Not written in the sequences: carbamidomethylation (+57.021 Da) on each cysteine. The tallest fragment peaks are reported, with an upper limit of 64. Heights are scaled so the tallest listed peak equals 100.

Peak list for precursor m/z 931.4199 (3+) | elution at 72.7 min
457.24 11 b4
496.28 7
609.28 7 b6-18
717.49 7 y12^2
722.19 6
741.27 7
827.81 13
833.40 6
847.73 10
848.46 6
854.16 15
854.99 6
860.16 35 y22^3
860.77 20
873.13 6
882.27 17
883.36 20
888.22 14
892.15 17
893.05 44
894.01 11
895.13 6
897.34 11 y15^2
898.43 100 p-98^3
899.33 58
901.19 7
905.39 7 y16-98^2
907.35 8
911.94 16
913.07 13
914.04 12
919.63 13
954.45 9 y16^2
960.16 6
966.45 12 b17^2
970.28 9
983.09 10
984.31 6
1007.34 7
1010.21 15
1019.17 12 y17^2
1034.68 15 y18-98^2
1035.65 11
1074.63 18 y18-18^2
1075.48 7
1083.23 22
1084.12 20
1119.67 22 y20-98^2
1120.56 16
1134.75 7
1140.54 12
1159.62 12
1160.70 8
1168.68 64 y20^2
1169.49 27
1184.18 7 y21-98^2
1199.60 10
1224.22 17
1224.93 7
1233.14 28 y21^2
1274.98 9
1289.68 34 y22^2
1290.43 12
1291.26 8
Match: LTLEGLEEDEDDDDDKVS(ph)PTVLHK
Estimated confidence: 85%
Competing matches: LTLEGLEEDEDDDDDKVSPT(ph)VLHK (prob. 15%)
The peaks do not settle the modification site.
Mods: phosphorylation on S18; Elemental formula: C114H183N28O51P; Taxon: Mus musculus

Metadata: The biological material was derived from Mus musculus. Conditions of this sample: material: hippocampus; time: 9 months of age; extract: TiO2-enriched phosphopeptides. Protein digestion was performed with trypsin. The fragmentation method was CID, and the measurements were made on LTQ Orbitrap Elite. The fragment scans are low resolution (about ±0.5 m/z).